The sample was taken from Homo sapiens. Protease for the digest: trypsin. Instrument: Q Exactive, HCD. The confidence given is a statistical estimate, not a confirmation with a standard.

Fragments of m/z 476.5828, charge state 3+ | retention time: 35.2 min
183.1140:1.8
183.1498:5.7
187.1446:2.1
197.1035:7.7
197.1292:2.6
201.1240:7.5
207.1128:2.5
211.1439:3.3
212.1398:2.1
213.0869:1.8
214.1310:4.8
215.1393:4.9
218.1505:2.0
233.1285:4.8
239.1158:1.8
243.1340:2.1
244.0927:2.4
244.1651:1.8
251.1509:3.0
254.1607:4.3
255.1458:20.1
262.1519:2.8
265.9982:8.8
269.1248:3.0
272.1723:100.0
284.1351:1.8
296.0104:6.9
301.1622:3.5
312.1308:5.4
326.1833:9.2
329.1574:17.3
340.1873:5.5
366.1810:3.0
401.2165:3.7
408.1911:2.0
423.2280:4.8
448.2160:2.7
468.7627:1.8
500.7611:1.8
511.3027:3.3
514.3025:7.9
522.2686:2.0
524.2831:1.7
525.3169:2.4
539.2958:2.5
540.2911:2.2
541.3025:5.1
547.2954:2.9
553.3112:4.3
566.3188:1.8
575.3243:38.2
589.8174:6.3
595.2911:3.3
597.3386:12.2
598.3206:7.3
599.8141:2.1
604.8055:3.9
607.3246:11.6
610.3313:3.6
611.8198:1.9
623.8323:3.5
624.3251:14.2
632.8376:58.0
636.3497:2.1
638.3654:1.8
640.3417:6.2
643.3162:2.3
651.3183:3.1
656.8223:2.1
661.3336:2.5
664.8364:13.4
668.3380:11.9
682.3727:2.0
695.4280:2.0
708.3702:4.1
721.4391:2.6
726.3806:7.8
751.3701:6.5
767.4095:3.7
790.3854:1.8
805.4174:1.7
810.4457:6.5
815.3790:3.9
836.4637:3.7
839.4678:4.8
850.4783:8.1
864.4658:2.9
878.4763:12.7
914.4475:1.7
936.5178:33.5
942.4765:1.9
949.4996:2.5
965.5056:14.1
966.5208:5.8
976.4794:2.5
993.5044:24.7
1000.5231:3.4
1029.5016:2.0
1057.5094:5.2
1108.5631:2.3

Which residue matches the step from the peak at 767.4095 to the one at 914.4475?
The residue mass of methionine (M) with oxidation is 147.0354, which matches the gap of 147.0380.

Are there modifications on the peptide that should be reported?
Yes, this peptide carries deamidation on N2 and oxidation on M8.

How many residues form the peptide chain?
The peptide is 12 residues long.

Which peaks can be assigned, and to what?
254.1607 is y2-H2O, 255.1458 is y2-NH3, 272.1723 is y2, 329.1574 is internal N[Deamidated]GR, 340.1873 is internal PLE, 401.2165 is y3, 468.7627 is y8-CH4SO++, 500.7611 is y8++, 514.3025 is y4, 575.3243 is y10-CH4SO++, 597.3386 is y5-CH4SO, 598.3206 is y10-H2O++, 607.3246 is y10++, 632.8376 is y11-CH4SO++, 638.3654 is b6, 643.3162 is y5-H2O, 661.3336 is y5, 664.8364 is y11++, 726.3806 is y6-CH4SO, 767.4095 is b7, 790.3854 is y6, 839.4678 is y7-CH4SO, 914.4475 is b8, 936.5178 is y8-CH4SO, 1000.5231 is y8

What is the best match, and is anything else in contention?
VN[Deamidated]GRPLEM[Oxidation]IEPR
Match confidence: 99%

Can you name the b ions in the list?
b6, b7 and b8.

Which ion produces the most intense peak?
The signal at m/z 272.1723 corresponds to y2, namely the last 2 residues (PR), charge 1+.

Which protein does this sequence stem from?
Small ribosomal subunit protein uS9 (RPS16, P62249), residues 34 to 45.